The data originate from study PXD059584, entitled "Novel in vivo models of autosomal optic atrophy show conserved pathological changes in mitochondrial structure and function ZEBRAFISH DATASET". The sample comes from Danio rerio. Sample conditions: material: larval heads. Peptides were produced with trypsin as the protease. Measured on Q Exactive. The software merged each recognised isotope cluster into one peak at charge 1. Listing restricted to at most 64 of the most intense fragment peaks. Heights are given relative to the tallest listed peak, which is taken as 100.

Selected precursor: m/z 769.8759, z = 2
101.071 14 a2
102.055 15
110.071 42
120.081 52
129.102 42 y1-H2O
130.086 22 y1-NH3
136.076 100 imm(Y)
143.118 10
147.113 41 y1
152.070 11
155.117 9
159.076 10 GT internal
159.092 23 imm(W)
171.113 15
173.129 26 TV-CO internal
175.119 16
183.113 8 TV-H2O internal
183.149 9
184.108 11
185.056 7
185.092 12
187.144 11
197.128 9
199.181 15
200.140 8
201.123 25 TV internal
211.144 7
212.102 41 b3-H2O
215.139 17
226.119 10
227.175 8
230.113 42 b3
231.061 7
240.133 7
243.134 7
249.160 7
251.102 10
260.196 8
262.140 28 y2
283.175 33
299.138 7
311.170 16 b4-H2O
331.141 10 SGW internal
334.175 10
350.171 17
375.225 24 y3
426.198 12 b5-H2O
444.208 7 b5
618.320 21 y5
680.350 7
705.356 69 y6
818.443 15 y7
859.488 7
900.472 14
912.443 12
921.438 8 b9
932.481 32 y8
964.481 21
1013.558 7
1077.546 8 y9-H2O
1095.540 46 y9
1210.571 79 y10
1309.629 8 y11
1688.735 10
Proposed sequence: AGTVDYNISGWLDK (99%)
Theoretical neutral mass: 1537.7413 Da; Precursor error: -2.6 ppm; Matched intensity: 61%; Residues whose order the peaks leave open: A1-T3, G10-W11